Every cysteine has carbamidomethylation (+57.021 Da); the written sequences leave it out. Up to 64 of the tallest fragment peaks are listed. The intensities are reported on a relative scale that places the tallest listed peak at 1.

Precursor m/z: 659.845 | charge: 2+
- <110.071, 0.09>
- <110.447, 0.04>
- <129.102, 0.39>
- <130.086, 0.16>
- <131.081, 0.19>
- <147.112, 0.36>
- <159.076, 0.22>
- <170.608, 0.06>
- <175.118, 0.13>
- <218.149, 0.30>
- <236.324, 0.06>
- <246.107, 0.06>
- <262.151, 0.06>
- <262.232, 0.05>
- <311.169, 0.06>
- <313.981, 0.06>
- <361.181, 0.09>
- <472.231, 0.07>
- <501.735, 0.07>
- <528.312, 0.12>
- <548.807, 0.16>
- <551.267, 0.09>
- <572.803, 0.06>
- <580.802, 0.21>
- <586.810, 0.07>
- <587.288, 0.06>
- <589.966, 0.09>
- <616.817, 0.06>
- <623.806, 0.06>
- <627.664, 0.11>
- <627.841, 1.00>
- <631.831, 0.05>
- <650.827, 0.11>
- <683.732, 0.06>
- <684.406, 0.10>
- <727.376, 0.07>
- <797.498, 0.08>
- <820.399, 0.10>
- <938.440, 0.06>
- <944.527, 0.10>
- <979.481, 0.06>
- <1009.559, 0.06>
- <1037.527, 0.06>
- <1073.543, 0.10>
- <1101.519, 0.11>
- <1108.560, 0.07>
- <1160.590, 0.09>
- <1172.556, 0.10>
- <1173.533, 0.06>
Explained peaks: 129.102: y1-H2O, 130.086: y1-NH3, 131.081: a2, 147.112: y1, 159.076: b2, 218.149: y2, 246.107: b3, 311.169: int(PNV), 501.735: b9²⁺, 528.312: y5, 548.807: y10-CH4SO²⁺, 551.267: b10²⁺, 580.802: y10²⁺, 627.841: prec-CH4SO²⁺, 650.827: prec-H2O²⁺, 684.406: y6, 797.498: y7, 944.527: y8, 1037.527: b10-CH4SO, 1101.519: b10, 1160.590: y10, 1172.556: b11
Sequence: SASEM[Oxidation]LRPNVAK 99%
Modifications: oxidation on M5
Theoretical neutral mass: 1317.6711 Da
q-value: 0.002
Protein: GTP cyclohydrolase II domain-containing protein (AXG93_2402s1330, A0A176VTD7)
Protein positions: 89-100
Organism: Marchantia polymorpha
Observed mass: 1317.675 Da
Termini: one end was not made by the enzyme

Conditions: Species of origin: Marchantia polymorpha. Sample conditions: run type: fraction series; material: thallus with rhizoids; pooled conditions: Tak-1, Tak-2, Mpfer-1, Mpmri-1; extract: strong cation exchange fractionation; fraction: SCX fraction 8. The digest was prepared with trypsin. Acquired on Q Exactive Plus with HCD.